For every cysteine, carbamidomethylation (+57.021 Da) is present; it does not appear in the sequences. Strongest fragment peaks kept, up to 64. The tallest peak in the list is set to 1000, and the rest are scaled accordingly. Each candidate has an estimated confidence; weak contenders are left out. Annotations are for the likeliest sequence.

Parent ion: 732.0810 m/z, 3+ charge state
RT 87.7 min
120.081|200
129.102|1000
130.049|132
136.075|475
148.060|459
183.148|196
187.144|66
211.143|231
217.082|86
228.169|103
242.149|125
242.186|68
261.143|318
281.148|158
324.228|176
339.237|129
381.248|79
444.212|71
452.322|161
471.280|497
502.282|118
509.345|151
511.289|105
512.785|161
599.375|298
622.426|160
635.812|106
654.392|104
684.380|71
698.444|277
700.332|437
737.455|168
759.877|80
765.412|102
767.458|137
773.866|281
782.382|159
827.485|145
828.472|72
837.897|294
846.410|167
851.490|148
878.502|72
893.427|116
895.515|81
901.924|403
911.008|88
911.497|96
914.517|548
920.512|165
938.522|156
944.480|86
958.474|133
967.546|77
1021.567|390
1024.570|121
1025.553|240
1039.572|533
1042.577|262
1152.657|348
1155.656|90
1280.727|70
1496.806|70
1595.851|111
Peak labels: 148.060 y1; 261.143 y2; 471.280 y4; 599.375 y5; 698.444 y6; 827.485 y7; 914.517 y8; 1042.577 y9; 1155.656 y10; 242.186 b2; 509.345 b5; 622.426 b6; 737.455 b7; 851.490 b8; 938.522 b9; 1039.572 b10; 1152.657 b11; 1280.727 b12; 684.380 b13++; 1496.806 b14; 1595.851 b15; 911.008 b17++; 967.546 b18++; 130.049 y1-H2O; 1024.570 y9-H2O; 1025.553 y9-NH3; 512.785 y9-H2O++; 920.512 b9-H2O; 1021.567 b10-H2O; 511.289 b10-H2O++; 183.148 internal PI-CO; 211.143 internal PI; 217.082 internal SE; 228.169 internal VK; 242.149 internal LQ; 324.228 internal PIL; 339.237 internal KPI; 381.248 internal IGPI; 452.322 internal KPIL
Proposed peptide: KIGPILDNSTLQSEVKPILE, near certain, 99%
Modifications: none
Error: -2.0 ppm
Explained intensity: 61%
Bond coverage: 16 of 19
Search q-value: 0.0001
Protein: Serine/threonine-protein phosphatase 2A 65 kDa regulatory subunit A alpha isoform (PPP2R1A, P30153)
Species: Homo sapiens
Residues the ladder does not order: K1-I2, G3-I5

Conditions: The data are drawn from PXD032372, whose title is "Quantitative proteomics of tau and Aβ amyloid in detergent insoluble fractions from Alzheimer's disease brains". Organism(s): Homo sapiens. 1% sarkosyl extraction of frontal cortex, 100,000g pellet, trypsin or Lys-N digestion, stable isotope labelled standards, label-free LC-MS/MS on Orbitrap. Sample conditions: material: frontal cortex; clinical group: Alzheimer's disease. The proteins underwent Lys-N digestion. Instrument: Orbitrap Eclipse; fragmentation: HCD.